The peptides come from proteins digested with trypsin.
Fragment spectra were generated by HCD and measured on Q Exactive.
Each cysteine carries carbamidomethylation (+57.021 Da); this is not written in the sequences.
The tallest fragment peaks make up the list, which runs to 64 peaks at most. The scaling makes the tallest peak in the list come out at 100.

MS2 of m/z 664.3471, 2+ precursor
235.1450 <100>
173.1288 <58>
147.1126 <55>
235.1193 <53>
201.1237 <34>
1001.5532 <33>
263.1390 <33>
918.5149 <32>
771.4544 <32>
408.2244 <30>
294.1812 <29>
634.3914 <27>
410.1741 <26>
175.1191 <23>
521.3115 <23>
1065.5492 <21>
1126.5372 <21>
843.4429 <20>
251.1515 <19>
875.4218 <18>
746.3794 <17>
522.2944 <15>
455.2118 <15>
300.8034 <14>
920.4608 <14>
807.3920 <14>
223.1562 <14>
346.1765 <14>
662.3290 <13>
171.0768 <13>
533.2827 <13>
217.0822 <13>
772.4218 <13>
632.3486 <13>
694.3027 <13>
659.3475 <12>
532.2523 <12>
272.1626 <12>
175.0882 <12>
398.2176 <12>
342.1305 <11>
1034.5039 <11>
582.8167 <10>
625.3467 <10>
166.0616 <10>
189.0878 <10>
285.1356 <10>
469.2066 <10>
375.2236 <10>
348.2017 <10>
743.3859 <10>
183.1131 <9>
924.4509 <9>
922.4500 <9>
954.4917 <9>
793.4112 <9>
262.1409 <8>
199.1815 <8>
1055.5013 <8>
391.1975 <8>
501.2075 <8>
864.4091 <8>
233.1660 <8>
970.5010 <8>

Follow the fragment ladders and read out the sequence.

Charge 2+ and m/z 664.3471 put the neutral mass of the precursor at 1326.680 Da.

y ladder as read from the C-terminus, with water plus a proton (19.018) as the base:
y1 147.1126: +128.0948 = K
y2 294.1812: +147.0686 = F
y3 408.2244: +114.0432 = N
y4 521.3115: +113.0871 = L/I
y5 634.3914: +113.0799 = L/I
y6 771.4544: +137.0630 = H
y7 918.5149: +147.0605 = F
y8 1065.5492: +147.0343 = M(+15.99)
What is left from the last y ion to MH+: 262.14 = a gap that fits V + Y (order open)

b series, N-terminal residue first, counted from a proton (1.007):
b2 263.1390: +262.1317 = a gap that fits V + Y (order open)
b3 410.1741: +147.0351 = M(+15.99)
b5 694.3027: +284.1286 = a gap that fits F + H (order open)
b6 807.3920: +113.0893 = L/I
b7 920.4608: +113.0688 = L/I
b8 1034.5039: +114.0431 = N
Difference between MH+ less water and the last b ion: 275.17 = a gap that fits F + K (order open)

Partial sequence: [262.1317]M[Oxidation]FHLLNFK. L stands for leucine or isoleucine, which have the same mass.

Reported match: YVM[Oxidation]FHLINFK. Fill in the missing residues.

Gap 262.1317 -> YV (262.132)
The peptide's calculated mass is 1326.679 Da.

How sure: 99%
Peak annotations: 147.1126 y1+, 294.1812 y2+, 408.2244 y3+, 521.3115 y4+, 634.3914 y5+, 771.4544 y6+, 918.5149 y7+, 1065.5492 y8+, 533.2827 y8++, 582.8167 y9++, 263.1390 b2+, 410.1741 b3+, 694.3027 b5+, 807.3920 b6+, 920.4608 b7+, 1034.5039 b8+, 391.1975 y3-NH3+, 1001.5532 y8-CH4SO+, 346.1765 b3-CH4SO+, 743.3859 b6-CH4SO+, 235.1450 a2+, 632.3486 prec-CH4SO++, 223.1562 internal HL-CO, 251.1515 internal HL, 285.1356 internal FH, 398.2176 internal FHL